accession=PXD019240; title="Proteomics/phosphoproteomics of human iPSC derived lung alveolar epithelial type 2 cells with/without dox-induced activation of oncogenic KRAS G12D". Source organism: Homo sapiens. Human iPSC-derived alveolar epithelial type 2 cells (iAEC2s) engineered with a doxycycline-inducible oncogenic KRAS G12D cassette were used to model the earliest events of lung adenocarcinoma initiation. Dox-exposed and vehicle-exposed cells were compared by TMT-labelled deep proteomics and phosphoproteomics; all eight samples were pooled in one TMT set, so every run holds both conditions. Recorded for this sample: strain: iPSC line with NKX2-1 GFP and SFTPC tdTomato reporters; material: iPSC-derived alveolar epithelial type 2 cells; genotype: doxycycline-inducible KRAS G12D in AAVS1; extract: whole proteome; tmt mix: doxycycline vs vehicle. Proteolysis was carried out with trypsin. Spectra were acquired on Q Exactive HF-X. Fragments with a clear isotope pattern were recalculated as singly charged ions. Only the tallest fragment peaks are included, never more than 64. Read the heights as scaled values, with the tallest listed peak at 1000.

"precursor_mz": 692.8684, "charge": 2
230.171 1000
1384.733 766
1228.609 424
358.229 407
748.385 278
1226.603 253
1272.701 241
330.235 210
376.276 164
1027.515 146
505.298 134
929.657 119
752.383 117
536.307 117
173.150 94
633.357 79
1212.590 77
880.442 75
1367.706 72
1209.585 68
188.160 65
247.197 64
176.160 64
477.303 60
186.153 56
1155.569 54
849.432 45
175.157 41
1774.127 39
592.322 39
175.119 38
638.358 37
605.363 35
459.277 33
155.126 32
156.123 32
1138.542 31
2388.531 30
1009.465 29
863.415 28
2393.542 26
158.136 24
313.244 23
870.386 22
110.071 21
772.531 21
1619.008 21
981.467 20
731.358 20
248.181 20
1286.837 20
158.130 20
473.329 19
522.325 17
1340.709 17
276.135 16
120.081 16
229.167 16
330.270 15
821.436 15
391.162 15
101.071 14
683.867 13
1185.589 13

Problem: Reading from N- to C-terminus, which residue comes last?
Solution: Lysine, i.e. K.

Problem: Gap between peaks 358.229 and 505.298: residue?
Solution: The two peaks differ by 147.069; this matches phenylalanine (F), residue mass 147.068.

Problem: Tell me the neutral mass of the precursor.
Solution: (m/z − 1.00728) × 2 = 1383.722 Da.

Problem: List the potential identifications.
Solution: (tmt)-QFQDTC(cam)K(tmt) - very high

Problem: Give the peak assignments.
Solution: 230.171 intact tag, 1384.733 prec, 358.229 b1, 748.385 b4, 330.235 a1, 376.276 y1, 1027.515 y6, 505.298 b2, 752.383 y4, 536.307 y2, 633.357 b3, 880.442 y5, 477.303 a2, 849.432 b5, 605.363 a3, 1009.465 b6, 863.415 y5-NH3, 981.467 a6, 731.358 b4-NH3, 120.081 imm. F, 821.436 a5, 391.162 FQD internal, 101.071 imm. Q, 683.867 prec-H2O^2